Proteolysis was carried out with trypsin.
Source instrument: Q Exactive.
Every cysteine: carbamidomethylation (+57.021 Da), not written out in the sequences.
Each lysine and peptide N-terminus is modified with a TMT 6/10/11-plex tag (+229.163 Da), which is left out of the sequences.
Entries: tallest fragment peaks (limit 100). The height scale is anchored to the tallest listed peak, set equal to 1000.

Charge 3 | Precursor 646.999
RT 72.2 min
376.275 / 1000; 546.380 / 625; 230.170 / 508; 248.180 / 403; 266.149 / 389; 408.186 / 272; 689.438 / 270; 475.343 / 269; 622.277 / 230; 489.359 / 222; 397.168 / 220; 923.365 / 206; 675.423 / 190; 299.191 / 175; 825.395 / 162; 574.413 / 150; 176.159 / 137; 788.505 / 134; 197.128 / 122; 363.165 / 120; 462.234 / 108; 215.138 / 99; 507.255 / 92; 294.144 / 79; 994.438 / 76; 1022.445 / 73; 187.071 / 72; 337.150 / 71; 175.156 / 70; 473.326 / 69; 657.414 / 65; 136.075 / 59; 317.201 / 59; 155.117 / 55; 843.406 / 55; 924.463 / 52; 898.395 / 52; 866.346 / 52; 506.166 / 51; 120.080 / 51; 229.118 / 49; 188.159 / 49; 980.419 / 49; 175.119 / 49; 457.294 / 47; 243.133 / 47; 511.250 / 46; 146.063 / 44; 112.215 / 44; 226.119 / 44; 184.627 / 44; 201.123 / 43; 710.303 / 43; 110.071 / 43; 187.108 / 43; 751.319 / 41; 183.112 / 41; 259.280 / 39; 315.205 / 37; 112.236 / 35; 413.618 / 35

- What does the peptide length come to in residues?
  The peptide has 13 residues.

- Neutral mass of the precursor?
  1937.975 Da, from (m/z − 1.00728) × 3.

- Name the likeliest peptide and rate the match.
  1. S(+79.97)PQEDGVELEGLK (99%)

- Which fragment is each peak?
  * 187.071 = internal EG
* 201.123 = internal VE-CO
* 215.138 = internal EL-CO
* 226.119 = internal PQ
* 229.118 = internal VE
* 230.170 = whole tag
* 243.133 = internal EL
* 376.275 = y1
* 397.168 = b1
* 489.359 = y2
* 546.380 = y3
* 622.277 = b3
* 657.414 = y4-H2O
* 675.423 = y4
* 751.319 = b4
* 788.505 = y5
* 825.395 = b6-H3PO4
* 866.346 = b5
* 923.365 = b6
* 924.463 = b7-H3PO4
* 994.438 = a7
* 1022.445 = b7

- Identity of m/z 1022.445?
  mz=1022.445; ion=b7; description=the first 7 residues (SPQEDGV), charge 1+

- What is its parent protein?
  DNA topoisomerase 2-alpha (TOP2A, P11388), residues 1247 to 1259.

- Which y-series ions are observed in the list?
  y1, y2, y3, y4 and y5.

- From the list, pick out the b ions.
  b1, b3, b4, b5, b6 and b7.